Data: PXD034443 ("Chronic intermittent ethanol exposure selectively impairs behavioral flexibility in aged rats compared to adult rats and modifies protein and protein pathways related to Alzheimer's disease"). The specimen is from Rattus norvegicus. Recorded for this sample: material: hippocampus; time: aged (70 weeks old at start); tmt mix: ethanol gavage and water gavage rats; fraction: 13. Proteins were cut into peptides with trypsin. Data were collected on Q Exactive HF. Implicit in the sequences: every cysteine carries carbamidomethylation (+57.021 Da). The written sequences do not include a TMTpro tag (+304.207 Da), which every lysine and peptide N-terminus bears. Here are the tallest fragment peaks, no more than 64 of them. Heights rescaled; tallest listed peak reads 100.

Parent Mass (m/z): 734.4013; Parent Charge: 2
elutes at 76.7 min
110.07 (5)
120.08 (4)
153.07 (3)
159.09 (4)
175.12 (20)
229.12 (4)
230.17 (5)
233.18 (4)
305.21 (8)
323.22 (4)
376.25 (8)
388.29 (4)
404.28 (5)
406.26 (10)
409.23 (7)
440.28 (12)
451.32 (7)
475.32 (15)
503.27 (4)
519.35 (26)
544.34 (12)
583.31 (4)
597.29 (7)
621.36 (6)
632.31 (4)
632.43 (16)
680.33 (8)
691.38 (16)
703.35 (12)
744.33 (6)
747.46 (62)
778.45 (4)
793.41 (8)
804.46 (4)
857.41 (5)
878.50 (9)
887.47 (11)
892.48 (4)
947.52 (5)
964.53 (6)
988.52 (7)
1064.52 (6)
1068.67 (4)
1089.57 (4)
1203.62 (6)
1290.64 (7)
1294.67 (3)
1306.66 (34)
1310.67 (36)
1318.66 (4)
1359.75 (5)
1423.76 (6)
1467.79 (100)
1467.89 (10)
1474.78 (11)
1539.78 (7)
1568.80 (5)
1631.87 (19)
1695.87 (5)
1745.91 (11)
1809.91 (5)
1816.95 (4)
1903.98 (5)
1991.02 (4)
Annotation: 175.12 (y1 +R) | 1064.52 (y8) | 404.28 (b1 +V) | 778.45 (b4 +ICT) | 964.53 (b5 +W) | 1467.79 (p) | 159.09 (immonium W) | 305.21 (tag ion)
Assignment: VICTWLTDR 55%